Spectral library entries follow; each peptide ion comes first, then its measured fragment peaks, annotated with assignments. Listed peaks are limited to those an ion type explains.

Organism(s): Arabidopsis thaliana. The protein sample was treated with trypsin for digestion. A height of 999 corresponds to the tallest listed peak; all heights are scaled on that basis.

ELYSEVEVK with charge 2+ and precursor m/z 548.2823
147.112 152 y1
199.071 87 int(SE-H2O)
201.123 43 int(EV-CO)
215.138 808 a2
217.082 82 int(SE)
225.122 67 b2-H2O
229.117 78 int(EV)
243.133 89 b2
246.181 358 y2
316.149 51 int(SEV)
357.210 190 y3-H2O
375.222 182 y3
388.185 40 b3-H2O
445.189 197 int(SEVE)
474.287 300 y4
603.333 421 y5
690.364 999 y6
853.424 927 y7
Est. probability: 99%

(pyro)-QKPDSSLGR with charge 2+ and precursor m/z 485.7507
175.118 49 y1
185.091 62 int(PD-CO)
213.087 116 int(PD)
222.121 52 b2-H2O
223.105 21 b2-NH3
232.138 25 y2
240.133 365 b2
258.142 24 int(SLG)
337.186 30 b3
366.186 344 y7 2+
432.255 123 y4
519.286 408 y5
634.311 405 y6
731.365 999 y7
Est. probability: 99%

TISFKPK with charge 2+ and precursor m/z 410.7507
147.112 34 y1
187.144 999 a2
207.112 209 int(SF-CO)
215.138 109 b2
226.155 80 y2-H2O
235.107 20 int(SF)
244.165 277 y2
276.170 22 int(FK)
372.261 100 y3
519.330 28 y4
606.360 878 y5
719.448 23 y6
Est. probability: 99%